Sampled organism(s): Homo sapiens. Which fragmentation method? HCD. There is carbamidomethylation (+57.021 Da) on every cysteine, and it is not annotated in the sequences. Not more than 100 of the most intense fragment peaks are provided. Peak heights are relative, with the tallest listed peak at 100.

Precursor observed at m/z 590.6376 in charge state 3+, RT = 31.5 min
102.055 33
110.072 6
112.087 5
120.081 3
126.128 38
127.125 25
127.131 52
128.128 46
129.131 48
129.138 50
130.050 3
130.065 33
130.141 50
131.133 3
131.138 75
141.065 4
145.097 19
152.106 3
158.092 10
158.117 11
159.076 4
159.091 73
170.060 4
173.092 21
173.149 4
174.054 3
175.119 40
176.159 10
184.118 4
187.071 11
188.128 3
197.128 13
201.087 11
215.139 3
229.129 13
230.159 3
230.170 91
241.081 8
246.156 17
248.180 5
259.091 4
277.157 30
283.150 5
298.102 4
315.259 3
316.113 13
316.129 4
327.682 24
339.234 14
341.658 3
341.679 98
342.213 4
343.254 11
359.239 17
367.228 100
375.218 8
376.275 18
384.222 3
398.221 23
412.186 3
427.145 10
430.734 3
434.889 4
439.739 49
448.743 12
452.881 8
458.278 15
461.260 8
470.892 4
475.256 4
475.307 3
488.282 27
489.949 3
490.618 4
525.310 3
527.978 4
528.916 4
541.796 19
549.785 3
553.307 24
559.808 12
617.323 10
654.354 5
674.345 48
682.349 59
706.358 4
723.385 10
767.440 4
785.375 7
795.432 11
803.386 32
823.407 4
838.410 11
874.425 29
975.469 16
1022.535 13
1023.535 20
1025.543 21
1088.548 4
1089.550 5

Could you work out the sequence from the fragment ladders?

Precursor m/z 590.6376 at 3+ works out to 1768.891 Da neutral mass.

y ions: C-terminus first, starting mass water plus a proton (19.018):
y1 175.119: +156.101 = R
y2 246.156: +71.037 = A
y3 359.239: +113.083 = L/I
y4 488.282: +129.043 = E
y5 617.323: +129.041 = E
y6 674.345: +57.022 = G
y7 803.386: +129.041 = E
y8 874.425: +71.039 = A
y9 975.469: +101.044 = T
y10 1088.548: +113.079 = L/I
Whole peptide (MH+) minus the last y ion: 681.35 = a stretch that the mass alone does not identify

What the steps support is [gap 681.35]LTAEGEELAR; they leave the rest open. I and L are not distinguished.

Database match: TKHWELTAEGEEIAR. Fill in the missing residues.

681.35: TKHWE, 681.323 by calculation
Calculated mass 1768.874 Da; observed 1768.891 Da.

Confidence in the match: strong
Identified fragments: 159.091 imm(W), 674.345 y6, 175.119 y1, 102.055 imm(E), 803.386 y7, 874.425 y8, 488.282 y4, 359.239 y3, 246.156 y2, 975.469 y9, 316.113 internal-EGE, 229.129 y2-NH3, 158.092 y1-NH3, 617.323 y5, 785.375 y7-H2O, 110.072 imm(H), 112.087 imm(R-NH3), 1089.550 y10 M+1, 1088.548 y10, 342.213 y3-NH3, 298.102 internal-EGE-H2O